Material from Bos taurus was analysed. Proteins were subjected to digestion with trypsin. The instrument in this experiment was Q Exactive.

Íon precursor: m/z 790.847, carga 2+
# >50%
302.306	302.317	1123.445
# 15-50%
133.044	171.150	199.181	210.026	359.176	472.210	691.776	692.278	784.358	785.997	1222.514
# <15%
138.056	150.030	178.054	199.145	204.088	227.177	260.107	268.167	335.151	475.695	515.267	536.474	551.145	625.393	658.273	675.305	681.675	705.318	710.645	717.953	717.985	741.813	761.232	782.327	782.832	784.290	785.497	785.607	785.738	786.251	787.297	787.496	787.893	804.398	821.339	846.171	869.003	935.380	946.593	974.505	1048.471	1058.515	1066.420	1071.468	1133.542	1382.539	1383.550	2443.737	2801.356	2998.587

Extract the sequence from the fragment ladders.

A neutral mass of 1579.679 Da follows from the precursor at m/z 790.847 with charge 2+.

y ladder from the C-terminus, baseline water + proton = 19.018:
y2 335.151: +316.133 = a gap, perhaps C(+57.02) + R
y3 472.210: +137.059 = H
y? 658.273: +186.063 = a gap, perhaps W, or A + D, or E + G
y? 821.339: +163.066 = Y
y? 935.380: +114.041 = N
y? 1066.420: +131.040 = M
y? 1123.445: +57.025 = G
y? 1222.514: +99.069 = V
y? 1382.539: +160.025 = C(+57.02)
What remains between the final y ion and the whole peptide (MH+)? 198.15 = maybe V + V

b ions, from the N-terminus, starting at a proton (1.007):
b2 199.145: +198.138 = maybe V + V
b3 359.176: +160.031 = C(+57.02)
b? 515.267: +156.091 = a gap, perhaps R, or G + V

Putting the steps together: <198.138>C(cam)VGMNY<186.063>H<316.133>. This is not a full sequence.

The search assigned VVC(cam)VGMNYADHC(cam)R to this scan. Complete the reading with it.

VV accounts for the 198.138 gap (calc. 198.137).
AD accounts for the 186.063 gap (calc. 186.064).
C(cam)R accounts for the 316.133 gap (calc. 316.132).
The whole peptide comes to 1579.669 Da, against 1579.679 measured.

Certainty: 99%
Peak labels: 335.151 y2 | 472.210 y3 | 658.273 y5 | 821.339 y6 | 935.380 y7 | 1066.420 y8 | 1123.445 y9 | 1222.514 y10 | 1382.539 y11 | 691.776 y11++ | 199.145 b2 | 359.176 b3 | 515.267 b5 | 171.150 a2 | 782.327 prec-NH3++ | 133.044 Imm-C(cam) | 692.278 y11++ iso1 | 782.832 prec-NH3++ iso1 | 1383.550 y11 iso1